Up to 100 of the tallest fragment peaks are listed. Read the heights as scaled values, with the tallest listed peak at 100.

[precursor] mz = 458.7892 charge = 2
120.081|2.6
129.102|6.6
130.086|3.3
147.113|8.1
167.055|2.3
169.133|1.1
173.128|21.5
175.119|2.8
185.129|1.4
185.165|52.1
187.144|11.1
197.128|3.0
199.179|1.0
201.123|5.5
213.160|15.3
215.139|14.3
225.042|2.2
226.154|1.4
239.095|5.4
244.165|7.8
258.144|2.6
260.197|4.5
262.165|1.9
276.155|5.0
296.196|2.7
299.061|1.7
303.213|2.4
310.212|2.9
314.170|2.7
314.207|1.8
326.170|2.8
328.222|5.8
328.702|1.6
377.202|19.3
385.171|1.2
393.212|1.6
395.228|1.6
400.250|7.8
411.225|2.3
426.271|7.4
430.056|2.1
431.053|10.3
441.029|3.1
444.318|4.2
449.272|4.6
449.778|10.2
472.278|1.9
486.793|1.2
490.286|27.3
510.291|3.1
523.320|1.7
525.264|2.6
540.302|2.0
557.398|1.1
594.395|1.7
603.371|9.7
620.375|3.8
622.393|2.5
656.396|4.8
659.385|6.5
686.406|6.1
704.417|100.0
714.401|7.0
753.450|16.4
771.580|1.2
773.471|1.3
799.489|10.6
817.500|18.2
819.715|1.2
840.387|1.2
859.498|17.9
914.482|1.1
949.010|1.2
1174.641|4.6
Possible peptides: {"VLTILTEK": "very strong, 99%"}
Chemical formula: C42H77N9O13
Mass error: -0.3 ppm
Cleavages seen: 7 of 7
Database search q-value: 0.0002
Measured neutral mass: 915.564 Da
Annotation: 129.10 y1-H2O | 130.09 y1-NH3 | 147.11 y1 | 185.17 a2 | 187.14 int LT-CO | 197.13 int LT-H2O | 213.16 b2 | 215.14 int LT | 258.14 y2-H2O | 276.16 y2 | 296.20 b3-H2O | 310.21 int LTI-H2O | 314.21 b3 | 328.22 int LTI | 377.20 y3 | 400.25 y7-H2O++ | 472.28 y4-H2O | 490.29 y4 | 603.37 y5 | 686.41 y6-H2O | 704.42 y6 | 799.49 y7-H2O | 817.50 y7

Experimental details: This sample is of Arabidopsis thaliana origin. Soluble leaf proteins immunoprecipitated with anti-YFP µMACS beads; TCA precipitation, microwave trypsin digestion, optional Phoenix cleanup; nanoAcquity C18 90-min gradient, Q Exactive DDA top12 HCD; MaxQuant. Conditions of this sample: strain: Col-0; extract: anti-YFP co-immunoprecipitate. Peptides were generated by digestion with trypsin. Data acquired on Q Exactive. Charge deconvolution was applied to those fragments whose charge was readable.